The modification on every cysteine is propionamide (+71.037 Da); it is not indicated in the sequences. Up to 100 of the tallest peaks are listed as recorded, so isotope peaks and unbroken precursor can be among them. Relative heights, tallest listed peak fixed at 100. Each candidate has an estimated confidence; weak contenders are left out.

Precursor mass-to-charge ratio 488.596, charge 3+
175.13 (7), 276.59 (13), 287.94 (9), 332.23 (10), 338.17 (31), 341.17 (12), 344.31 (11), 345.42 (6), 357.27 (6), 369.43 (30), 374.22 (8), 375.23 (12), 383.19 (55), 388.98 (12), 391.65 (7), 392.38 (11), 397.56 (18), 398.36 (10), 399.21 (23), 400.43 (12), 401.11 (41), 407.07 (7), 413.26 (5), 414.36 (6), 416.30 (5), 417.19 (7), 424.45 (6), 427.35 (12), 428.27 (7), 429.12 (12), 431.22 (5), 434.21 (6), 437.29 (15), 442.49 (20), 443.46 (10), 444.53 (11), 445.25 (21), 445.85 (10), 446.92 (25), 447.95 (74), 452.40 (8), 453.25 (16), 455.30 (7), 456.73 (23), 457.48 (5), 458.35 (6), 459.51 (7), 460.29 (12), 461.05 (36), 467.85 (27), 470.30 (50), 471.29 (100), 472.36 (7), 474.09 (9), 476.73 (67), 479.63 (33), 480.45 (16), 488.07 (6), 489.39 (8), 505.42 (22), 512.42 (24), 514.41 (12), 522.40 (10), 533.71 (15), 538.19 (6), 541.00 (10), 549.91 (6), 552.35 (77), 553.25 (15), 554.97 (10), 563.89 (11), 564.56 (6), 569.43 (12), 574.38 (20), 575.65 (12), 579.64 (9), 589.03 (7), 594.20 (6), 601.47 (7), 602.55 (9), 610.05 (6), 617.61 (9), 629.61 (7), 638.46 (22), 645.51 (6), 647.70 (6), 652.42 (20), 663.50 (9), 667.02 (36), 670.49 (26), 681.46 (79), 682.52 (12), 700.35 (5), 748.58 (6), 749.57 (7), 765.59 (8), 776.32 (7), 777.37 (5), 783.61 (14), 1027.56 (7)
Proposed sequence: IGVELGTLEDVYR, 0.99
PTMs: none
Intensity explained: 37%
Bond coverage: 9 of 12
Residues whose order the peaks leave open: I1-E4
Explained peaks: 175.13 y1, 338.17 y2, 392.38 b8^2, 399.21 b4, 437.29 y3, 447.95 b9-H2O^2, 456.73 b9^2, 476.73 y8^2, 505.42 b10-H2O^2, 512.42 b5, 514.41 b10^2, 533.71 y9^2, 552.35 y4, 553.25 y4+i, 554.97 b11-H2O^2, 563.89 b11^2, 569.43 b6, 645.51 b12^2, 652.42 b7-H2O, 670.49 b7, 681.46 y5, 682.52 y5+i, 783.61 b8, 1027.56 b10

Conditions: Experimental condition: run type: fraction series; organism: Methanosaeta and Candidatus Velamenicoccus archaeovorus (enrichment culture); material: cells; medium: methanogenic medium with limonene as carbon source; fraction: gel slice 01. Proteolytic enzyme: trypsin. MS/MS on LTQ Orbitrap Velos, fragmentation by CID. Expect fragment mass errors of up to 0.5 m/z.